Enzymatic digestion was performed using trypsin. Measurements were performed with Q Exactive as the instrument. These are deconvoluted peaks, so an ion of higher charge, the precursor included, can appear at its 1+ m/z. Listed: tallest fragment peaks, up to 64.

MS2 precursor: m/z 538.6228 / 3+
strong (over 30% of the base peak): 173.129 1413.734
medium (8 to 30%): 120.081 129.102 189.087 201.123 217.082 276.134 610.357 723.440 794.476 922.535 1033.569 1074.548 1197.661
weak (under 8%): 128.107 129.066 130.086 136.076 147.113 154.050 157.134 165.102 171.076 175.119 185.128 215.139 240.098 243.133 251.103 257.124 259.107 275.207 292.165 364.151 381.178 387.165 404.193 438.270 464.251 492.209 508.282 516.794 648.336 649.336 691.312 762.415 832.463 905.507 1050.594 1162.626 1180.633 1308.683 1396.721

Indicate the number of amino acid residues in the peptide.
14 residues in total.

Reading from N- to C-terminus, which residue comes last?
The residue is lysine (K).

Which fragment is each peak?
147.113,y1 +K
275.207,y2 +K
438.270,y3 +Y
610.357,y5 +AT
723.440,y6 +L
794.476,y7 +A
922.535,y8 +Q
1050.594,y9 +Q
1197.661,y10 +F
1413.734,y12 +SE
201.123,b2 +SL
129.102,y1-H2O
130.086,y1-NH3
905.507,y8-NH3
1033.569,y9-NH3
516.794,y9-H2O²⁺
1180.633,y10-NH3
1308.683,y11-H2O
1396.721,y12-NH3
173.129,a2
157.134,AL-CO internal
185.128,AL internal
189.087,SE-CO internal
217.082,SE internal
257.124,QQ internal
276.134,FQ internal
292.165,YK internal
364.151,SEF internal
404.193,FQQ internal
464.251,ATYK internal
492.209,SEFQ internal
120.081,immonium F
136.076,immonium Y

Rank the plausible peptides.
SLSEFQQALATYKK
How sure: 99%
Lower-ranked matches: nothing close

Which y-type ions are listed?
y1, y2, y3, y5, y6, y7, y8, y9, y10 and y12.

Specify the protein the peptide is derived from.
PCI domain-containing protein (NEMVEDRAFT_v1g219029, A7SXG5), residues 293 to 306.